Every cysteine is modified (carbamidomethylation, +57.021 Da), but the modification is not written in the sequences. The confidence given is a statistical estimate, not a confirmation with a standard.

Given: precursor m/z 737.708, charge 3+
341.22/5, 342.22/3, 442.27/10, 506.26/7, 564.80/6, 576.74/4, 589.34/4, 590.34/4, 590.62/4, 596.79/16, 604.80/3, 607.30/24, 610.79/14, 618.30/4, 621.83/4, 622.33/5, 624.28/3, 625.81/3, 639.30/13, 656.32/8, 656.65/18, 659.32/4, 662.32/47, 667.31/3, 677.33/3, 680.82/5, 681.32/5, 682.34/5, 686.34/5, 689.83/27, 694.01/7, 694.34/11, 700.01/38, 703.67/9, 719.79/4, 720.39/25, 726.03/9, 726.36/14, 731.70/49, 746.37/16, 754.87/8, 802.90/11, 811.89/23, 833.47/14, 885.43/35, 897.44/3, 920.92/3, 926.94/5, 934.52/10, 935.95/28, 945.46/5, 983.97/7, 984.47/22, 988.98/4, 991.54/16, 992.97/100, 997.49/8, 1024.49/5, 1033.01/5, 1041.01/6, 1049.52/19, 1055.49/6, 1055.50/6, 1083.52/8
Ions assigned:
341.22 → b3+
442.27 → b4+
506.26 → y5+
564.80 → y11++
607.30 → y6+
610.79 → b10++
621.83 → y12++
622.33 → y12++ M+1
639.30 → b11++
662.32 → y18+++
680.82 → b12-H2O++
681.32 → b12-NH3++
686.34 → y13++
689.83 → b12++
700.01 → y19+++
720.39 → y7+
731.70 → p-H2O+++
746.37 → b13++
754.87 → y14++
802.90 → b14++
811.89 → y15++
833.47 → y8+
885.43 → y16++
926.94 → y17-H2O++
934.52 → y9+
935.95 → y17++
945.46 → b17-NH3++
983.97 → y18-H2O++
984.47 → y18-NH3++
988.98 → b18-NH3++
991.54 → y10+
992.97 → y18++
997.49 → b18++
1024.49 → b19-NH3++
1033.01 → b19++
1041.01 → y19-NH3++
1049.52 → y19++
1083.52 → b9+
Top hit: ILNTFNHENHGTLITSNSAK, very high
Modifications: none
Formula: C95H151N29O32
Theoretical neutral mass: 2210.1080 Da
Precursor neutral mass: 2210.102 Da
Order not shown by the fragments: S16-S18

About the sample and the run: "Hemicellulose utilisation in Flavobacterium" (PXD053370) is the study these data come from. This sample is of Flavobacterium sp. F52 origin. Recorded for this sample: strain: DSM2064 (UW101); material: whole cells; medium: minimal A medium with xyloglucan. Proteolysis was carried out with trypsin. The mass spectrometer was Orbitrap Fusion.